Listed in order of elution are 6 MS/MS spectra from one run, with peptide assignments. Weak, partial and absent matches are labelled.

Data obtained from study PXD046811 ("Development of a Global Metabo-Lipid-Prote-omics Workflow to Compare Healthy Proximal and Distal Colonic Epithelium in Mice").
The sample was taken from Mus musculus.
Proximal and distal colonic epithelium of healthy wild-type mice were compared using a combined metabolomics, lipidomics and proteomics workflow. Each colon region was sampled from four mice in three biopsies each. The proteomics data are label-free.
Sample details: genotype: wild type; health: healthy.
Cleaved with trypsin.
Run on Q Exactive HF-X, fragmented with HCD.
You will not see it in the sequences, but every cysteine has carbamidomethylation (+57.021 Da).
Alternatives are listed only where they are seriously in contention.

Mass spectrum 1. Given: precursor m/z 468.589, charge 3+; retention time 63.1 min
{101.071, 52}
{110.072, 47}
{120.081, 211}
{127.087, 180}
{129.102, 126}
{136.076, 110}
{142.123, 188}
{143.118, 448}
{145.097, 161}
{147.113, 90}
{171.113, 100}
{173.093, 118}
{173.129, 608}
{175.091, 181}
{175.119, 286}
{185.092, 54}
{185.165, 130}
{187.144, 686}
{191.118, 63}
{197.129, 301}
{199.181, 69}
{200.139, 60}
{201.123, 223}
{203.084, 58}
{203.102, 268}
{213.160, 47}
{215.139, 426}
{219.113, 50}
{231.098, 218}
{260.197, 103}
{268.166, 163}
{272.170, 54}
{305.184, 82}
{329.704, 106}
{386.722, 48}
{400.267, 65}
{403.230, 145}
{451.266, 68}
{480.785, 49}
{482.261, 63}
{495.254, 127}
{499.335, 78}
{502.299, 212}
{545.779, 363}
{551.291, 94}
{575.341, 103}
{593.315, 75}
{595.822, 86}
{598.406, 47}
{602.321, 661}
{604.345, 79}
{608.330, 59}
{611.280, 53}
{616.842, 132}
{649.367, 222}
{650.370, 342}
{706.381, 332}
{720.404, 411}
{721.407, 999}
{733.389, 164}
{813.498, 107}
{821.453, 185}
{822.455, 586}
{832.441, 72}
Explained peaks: {"173.129": "a2", "175.119": "y1", "201.123": "b2", "329.704": "y5++", "495.254": "y8++", "545.779": "y9++", "593.315": "y10-H2O++", "602.321": "y10++"}
Interpretation: SLLTSEDDRLVR (confidence 0.90)
Looks chimeric with: ITAFVVER/2 at m/z 467.77, with b2 215.139, y3 403.230, y4 502.299, y5 649.367, y6 720.404, y7 821.453

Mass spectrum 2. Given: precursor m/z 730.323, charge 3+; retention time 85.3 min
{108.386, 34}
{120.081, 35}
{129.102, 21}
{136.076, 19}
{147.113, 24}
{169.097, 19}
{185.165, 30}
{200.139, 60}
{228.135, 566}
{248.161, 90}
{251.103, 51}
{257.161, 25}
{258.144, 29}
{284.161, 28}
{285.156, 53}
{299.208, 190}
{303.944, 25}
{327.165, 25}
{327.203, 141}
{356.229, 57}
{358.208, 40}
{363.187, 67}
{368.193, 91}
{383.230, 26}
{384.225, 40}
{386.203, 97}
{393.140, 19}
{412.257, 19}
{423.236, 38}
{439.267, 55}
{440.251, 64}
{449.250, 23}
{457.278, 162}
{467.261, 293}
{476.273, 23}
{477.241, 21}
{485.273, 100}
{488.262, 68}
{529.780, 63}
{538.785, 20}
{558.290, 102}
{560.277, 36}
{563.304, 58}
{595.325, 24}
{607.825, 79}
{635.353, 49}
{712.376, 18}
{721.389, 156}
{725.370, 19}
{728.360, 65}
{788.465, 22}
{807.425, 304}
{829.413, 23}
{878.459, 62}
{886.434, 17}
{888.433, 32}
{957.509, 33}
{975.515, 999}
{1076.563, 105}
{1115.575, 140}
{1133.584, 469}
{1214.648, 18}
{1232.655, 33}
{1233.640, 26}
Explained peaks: {"120.081": "imm F", "136.076": "imm Y", "251.103": "a2", "257.161": "y2-NH3", "363.187": "y6++", "393.140": "b3", "725.370": "y6", "888.433": "y7"}
Interpretation: DYNFVNGSCMLYEANHVR (confidence 0.60)
Looks chimeric with: GGLVGTPAPFSIDTK/2 at m/z 730.40, with y1 147.113, b3 228.135, y2 248.161, b4 327.203, b5 384.225, y4 476.273, b6 485.273, y5 563.304, y7 807.425, y8 878.459, y9 975.515, y10 1076.563, y11 1133.584, y12 1232.655

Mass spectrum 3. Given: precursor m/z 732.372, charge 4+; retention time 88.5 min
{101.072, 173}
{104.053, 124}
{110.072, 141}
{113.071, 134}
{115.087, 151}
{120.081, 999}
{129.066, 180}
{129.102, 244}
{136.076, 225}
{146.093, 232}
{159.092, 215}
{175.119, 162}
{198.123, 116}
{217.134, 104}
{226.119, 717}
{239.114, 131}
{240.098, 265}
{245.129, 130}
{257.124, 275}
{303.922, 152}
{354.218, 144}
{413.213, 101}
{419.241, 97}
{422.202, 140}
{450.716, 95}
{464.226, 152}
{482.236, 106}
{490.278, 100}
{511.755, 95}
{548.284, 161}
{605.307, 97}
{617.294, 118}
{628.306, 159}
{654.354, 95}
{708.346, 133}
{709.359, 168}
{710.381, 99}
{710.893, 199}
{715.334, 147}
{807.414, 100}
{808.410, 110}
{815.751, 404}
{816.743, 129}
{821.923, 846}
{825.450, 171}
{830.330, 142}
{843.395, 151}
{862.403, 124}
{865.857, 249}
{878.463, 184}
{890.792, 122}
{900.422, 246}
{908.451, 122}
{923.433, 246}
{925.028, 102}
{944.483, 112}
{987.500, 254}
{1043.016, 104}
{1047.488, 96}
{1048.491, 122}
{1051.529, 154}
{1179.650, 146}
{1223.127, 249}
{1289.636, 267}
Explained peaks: {"101.072": "a1", "104.053": "imm M", "110.072": "imm H", "120.081": "imm F", "129.066": "int. GA", "175.119": "y1", "198.123": "int. QP-CO", "217.134": "int. PF-CO", "226.119": "int. QP", "239.114": "b2-H2O", "240.098": "b2-NH3", "245.129": "int. PF", "257.124": "b2", "464.226": "b4-H2O", "482.236": "b4", "548.284": "y14+++", "708.346": "b6-H2O", "709.359": "y12++", "807.414": "b7-H2O", "815.751": "y21+++", "821.923": "y14++", "878.463": "y15++", "890.792": "y23+++", "908.451": "y8", "987.500": "y17++", "1043.016": "y18-NH3++", "1051.529": "y18++", "1223.127": "y21++", "1289.636": "y11"}
Interpretation: QQPQPFVQSMLPQKPHFGAVEETFR (confidence 0.90)
Looks chimeric with: TWHPEHFFCAQCGAFFGPEGFHEK/4 at m/z 731.57, with y3 413.213, y7 843.395, y8 900.422, y9 1047.488

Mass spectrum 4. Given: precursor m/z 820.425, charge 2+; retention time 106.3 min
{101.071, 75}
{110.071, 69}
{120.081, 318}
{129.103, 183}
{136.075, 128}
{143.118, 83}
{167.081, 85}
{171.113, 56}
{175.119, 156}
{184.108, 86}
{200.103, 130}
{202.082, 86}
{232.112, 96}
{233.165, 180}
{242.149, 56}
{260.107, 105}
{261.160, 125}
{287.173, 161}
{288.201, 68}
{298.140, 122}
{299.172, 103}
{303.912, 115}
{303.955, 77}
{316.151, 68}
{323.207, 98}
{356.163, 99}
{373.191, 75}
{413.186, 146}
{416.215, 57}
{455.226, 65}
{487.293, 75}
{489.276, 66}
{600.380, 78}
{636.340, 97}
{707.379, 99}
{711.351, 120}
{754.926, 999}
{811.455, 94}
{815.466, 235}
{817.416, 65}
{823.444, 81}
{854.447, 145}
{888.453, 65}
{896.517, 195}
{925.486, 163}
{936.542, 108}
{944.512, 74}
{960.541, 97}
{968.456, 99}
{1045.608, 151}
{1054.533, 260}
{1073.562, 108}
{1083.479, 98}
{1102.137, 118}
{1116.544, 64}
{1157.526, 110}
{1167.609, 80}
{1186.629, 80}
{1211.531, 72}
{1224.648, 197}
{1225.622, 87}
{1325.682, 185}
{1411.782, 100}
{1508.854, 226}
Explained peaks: {"120.081": "imm F", "175.119": "y1", "202.082": "b3", "288.201": "y2", "416.215": "b5", "455.226": "b6-H2O", "489.276": "y5", "636.340": "y6", "707.379": "y7", "854.447": "y8", "925.486": "y9", "1054.533": "y10", "1167.609": "y11", "1224.648": "y12", "1325.682": "y13"}
Interpretation: SGGITGIEAFAFGSGLR (confidence 0.99)

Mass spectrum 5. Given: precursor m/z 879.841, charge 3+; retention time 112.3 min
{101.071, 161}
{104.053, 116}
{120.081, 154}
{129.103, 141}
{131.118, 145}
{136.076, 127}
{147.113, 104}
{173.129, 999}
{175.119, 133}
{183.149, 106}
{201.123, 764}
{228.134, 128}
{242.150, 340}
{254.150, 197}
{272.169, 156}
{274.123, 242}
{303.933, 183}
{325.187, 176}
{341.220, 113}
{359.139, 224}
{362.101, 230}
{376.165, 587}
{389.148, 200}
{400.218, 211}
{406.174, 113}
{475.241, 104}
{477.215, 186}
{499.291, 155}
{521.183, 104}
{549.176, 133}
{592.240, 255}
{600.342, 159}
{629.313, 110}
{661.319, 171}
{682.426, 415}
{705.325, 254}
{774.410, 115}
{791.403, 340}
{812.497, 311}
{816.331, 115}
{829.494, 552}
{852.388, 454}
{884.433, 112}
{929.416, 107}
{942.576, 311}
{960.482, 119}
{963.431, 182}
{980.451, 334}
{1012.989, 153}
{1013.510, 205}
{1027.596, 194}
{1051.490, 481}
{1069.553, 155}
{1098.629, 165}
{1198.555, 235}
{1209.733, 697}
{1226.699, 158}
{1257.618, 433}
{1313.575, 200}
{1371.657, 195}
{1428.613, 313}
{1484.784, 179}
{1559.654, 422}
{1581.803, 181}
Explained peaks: {"101.071": "imm Q", "120.081": "imm F", "175.119": "y1", "242.150": "b2", "600.342": "b11++", "812.497": "y8", "1027.596": "y10", "1098.629": "y11", "1226.699": "y12"}
Interpretation: LQAVDKGLFVQLVQANTPASLVGLR (confidence 0.90)
Looks chimeric with: LCDCPGLIFPSLLPR/2 at m/z 879.46, with b2 274.123, b3 389.148, y6 682.426, y7 829.494, y8 942.576, y11 1209.733

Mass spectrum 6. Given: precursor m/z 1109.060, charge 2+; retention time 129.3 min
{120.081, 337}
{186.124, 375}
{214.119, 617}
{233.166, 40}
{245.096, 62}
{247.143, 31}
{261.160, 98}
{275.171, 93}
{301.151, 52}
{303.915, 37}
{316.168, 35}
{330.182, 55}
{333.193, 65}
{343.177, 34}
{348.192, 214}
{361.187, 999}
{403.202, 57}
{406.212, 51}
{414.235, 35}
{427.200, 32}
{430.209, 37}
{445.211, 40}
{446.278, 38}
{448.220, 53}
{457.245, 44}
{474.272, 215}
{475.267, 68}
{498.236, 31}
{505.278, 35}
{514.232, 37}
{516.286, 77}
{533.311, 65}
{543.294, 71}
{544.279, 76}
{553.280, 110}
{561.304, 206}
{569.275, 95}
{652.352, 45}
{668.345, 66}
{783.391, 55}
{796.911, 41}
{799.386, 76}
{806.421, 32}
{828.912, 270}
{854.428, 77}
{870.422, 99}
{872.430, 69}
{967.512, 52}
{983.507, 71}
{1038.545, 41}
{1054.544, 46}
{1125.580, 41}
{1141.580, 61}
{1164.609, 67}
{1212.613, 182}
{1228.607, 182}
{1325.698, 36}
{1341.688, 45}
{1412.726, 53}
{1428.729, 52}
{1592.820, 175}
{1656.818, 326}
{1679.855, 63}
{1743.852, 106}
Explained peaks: {"120.081": "imm F", "186.124": "a2", "214.119": "b2", "233.166": "int. FL-CO", "247.143": "int. VF", "261.160": "int. FL", "275.171": "y3", "330.182": "int. FLS-H2O", "333.193": "a3", "343.177": "b3-H2O", "348.192": "int. FLS", "361.187": "b3", "403.202": "int. ALAM[+15.9949]", "406.212": "y4", "446.278": "a4", "457.245": "b4-NH3", "474.272": "b4", "533.311": "a5", "543.294": "b5-H2O", "544.279": "b5-NH3", "553.280": "y5", "561.304": "b5", "652.352": "y6", "796.911": "y16-CH4SO++", "799.386": "y7", "806.421": "y8-CH4SO", "828.912": "y16++", "870.422": "y8", "872.430": "y17++", "983.507": "y9", "1054.544": "y10", "1141.580": "y11", "1164.609": "y12-CH4SO", "1228.607": "y12", "1341.688": "y13", "1428.729": "y14", "1592.820": "y16-CH4SO", "1656.818": "y16", "1679.855": "y17-CH4SO", "1743.852": "y17"}
Interpretation: NVFLSPMSISSALAM[+15.9949]VFMGAK (confidence 0.80) or NVFLSPM[+15.9949]SISSALAMVFMGAK (confidence 0.15)
Too few site-determining ions to place the modification firmly.